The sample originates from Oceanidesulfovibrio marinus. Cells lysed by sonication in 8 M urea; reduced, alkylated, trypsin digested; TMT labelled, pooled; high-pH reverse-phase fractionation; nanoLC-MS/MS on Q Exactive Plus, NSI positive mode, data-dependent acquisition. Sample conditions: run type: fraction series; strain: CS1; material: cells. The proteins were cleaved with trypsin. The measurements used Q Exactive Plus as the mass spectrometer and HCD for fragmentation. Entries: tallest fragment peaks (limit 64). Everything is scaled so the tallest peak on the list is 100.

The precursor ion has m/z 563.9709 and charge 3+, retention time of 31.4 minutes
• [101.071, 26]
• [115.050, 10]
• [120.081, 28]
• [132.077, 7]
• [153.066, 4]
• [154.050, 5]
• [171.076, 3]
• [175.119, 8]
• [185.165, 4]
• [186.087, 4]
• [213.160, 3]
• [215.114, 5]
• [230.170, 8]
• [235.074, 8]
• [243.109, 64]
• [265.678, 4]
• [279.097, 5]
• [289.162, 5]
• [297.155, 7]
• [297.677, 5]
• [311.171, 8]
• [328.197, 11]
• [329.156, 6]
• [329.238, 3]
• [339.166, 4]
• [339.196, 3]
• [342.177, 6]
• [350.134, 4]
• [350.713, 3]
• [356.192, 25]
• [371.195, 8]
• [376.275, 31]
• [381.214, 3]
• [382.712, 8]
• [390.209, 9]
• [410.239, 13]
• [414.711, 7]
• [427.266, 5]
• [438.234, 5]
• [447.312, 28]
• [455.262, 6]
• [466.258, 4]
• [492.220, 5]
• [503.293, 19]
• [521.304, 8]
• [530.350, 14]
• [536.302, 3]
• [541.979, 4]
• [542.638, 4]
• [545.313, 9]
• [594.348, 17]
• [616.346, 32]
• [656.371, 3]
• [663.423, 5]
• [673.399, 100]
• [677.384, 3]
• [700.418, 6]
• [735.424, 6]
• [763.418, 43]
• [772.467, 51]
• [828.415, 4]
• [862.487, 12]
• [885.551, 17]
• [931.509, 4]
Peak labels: y(1) at 376.275; y(2) at 447.312; y(3) at 594.348; y(3)++ at 297.677; y(4)++ at 371.195; y(5) at 828.415; y(5)++ at 414.711; b(1) at 329.238; b(3) at 545.313; b(4) at 616.346; b(5) at 763.418; b(6) at 862.487; y(3)-CH4SO at 530.350; y(3)-CH4SO++ at 265.678; y(3)-NH3++ at 289.162; y(4)-CH4SO at 677.384; y(4)-CH4SO++ at 339.196; y(5)-CH4SO++ at 382.712; b(7)-H2O at 931.509; a(5) at 735.424; prec-CH4SO+++ at 542.638; immonium F at 120.081; cleaved tag at 230.170
Assignment: [+229.1629]-VSEAFVSM[+15.9949]M[+15.9949]AK[+229.1629] - 99%
Modified residues: a TMT 6/10/11-plex tag on the N-terminus, oxidation on M8, oxidation on M9 and a TMT 6/10/11-plex tag on K11
Chemical formula: C68[13C]8H126N14[15N]2O22S2
Calculated mass: 1688.8883 Da
Precursor error: +1.5 ppm
Matched intensity: 37%
Cleavages seen: 9 of 10
Species: Oceanidesulfovibrio marinus
Measured neutral mass: 1688.891 Da
Stretches of unproven order: S2-E3